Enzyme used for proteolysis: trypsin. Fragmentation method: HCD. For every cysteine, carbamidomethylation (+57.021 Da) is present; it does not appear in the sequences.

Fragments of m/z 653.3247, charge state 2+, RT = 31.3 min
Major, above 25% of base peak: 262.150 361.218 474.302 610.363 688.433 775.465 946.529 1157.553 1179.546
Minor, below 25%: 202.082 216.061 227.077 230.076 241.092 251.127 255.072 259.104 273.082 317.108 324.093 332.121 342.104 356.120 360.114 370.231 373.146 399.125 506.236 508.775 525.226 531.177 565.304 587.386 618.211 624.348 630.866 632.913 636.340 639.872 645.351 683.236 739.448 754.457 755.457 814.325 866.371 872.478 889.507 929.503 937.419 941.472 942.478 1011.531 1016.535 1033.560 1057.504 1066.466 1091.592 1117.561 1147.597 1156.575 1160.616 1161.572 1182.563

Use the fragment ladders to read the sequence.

The precursor has m/z 653.3247 and charge 2+, which gives a neutral mass of 1304.635 Da.

For the y series, read from the C-terminus and start from water plus a proton (19.018):
y2 262.150: +243.132 = a gap (could be D + K, or R + S, in either order)
y3 361.218: +99.068 = V
y4 474.302: +113.084 = L/I
y5 587.386: +113.084 = L/I
y6 688.433: +101.047 = T
y7 775.465: +87.032 = S
y8 889.507: +114.042 = N
y9 946.529: +57.022 = G
y10 1033.560: +87.031 = S
y? 1147.597: +114.037 = tentatively N, or G + G
Between the last y ion and the whole peptide (MH+): 158.05 = D with the terminal +43.01

Beginning at a proton (1.007), read the b ions from the N-terminus:
b? 216.061: +215.054 = an unresolved gap
b? 273.082: +57.021 = G
b? 360.114: +87.032 = S
b? 531.177: +171.063 = a gap (could be G + N, in either order)
b? 618.211: +87.034 = S

b 216.061 plus y 1147.597 differs from the neutral mass plus two protons by 57.01 = G

Partial sequence: (carb)-DGGSGNSTLLV(243.132 Da). L is written for L/I.

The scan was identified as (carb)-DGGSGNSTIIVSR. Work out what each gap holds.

The gap of 243.132 is SR, calculated 243.133.
The whole peptide comes to 1304.632 Da, against 1304.635 measured.

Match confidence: high
Explained peaks:
ion	m/z
internal NS	202.082
b_2	216.061
internal SGN-H2O	241.092
b_3-H2O	255.072
internal SGN	259.104
y_2	262.150
b_3	273.082
a_4	332.121
b_4-H2O	342.104
b_4	360.114
y_3	361.218
b_5-H2O	399.125
y_4	474.302
y_10-NH3 2+	508.775
b_6	531.177
y_12-H2O 2+	565.304
y_5	587.386
b_7	618.211
y_6	688.433
y_7	775.465
b_9-H2O	814.325
y_8-NH3	872.478
y_8	889.507
y_9-NH3	929.503
y_9	946.529
y_10-NH3	1016.535
y_10	1033.560
y_12	1147.597